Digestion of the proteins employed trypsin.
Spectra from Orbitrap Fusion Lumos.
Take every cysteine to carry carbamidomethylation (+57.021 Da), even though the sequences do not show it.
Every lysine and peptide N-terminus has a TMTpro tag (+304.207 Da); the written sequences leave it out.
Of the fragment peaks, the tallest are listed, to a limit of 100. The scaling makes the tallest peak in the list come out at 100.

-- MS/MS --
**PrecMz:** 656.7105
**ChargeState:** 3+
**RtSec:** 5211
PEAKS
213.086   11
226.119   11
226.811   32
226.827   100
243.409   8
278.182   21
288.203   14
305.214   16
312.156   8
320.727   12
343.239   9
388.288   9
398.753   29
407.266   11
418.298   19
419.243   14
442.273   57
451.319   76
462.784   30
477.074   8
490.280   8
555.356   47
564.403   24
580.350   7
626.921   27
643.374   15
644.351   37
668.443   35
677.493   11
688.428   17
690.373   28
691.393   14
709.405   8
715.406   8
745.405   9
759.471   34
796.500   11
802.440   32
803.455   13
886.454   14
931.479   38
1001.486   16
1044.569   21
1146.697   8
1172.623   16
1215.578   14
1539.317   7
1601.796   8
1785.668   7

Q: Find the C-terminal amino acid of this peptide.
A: The residue is arginine (R).

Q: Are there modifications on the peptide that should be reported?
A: Modifications to report: none.

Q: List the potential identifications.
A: HLLQQLESNLAELR (firm, 99%)

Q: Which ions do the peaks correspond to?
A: b1 at 442.273, b2 at 555.356, y8 at 931.479, b3 at 668.443, y7 at 802.440, b5++ at 462.784, b4++ at 398.753, b2++ at 278.182, y9 at 1044.569, cleaved tag at 305.214, y10 at 1172.623, y2 at 288.203, b4 at 796.500, y6 at 715.406

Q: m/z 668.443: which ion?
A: The ion b3 accounts for m/z 668.443: the first 3 residues (HLL), charge 1+.

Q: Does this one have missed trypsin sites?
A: No missed sites.